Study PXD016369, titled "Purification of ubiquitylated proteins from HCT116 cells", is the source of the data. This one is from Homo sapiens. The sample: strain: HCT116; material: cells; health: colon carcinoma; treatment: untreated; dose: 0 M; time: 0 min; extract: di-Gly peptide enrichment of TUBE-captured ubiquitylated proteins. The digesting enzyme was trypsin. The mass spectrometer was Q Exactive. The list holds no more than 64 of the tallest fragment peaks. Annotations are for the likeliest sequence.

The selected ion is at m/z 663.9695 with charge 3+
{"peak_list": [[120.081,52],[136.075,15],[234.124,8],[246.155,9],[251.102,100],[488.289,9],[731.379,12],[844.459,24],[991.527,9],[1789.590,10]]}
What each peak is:
m/z 246.155: y2
m/z 488.289: y3
m/z 731.379: y5
m/z 844.459: y6
m/z 991.527: y7
m/z 251.102: a2
m/z 120.081: immonium F
m/z 136.075: immonium Y
Possible identities:
1. DYSNFDQEFLNEK(+114.04)AR - 90%
PTMs: a diglycine remnant of ubiquitin on K13
Chemical formula: C86H124N24O31
Calculated mass: 1988.8864 Da
Cleavages seen: 5 of 14
Order not shown by the fragments: D1-E8, N11-E12, A14-R15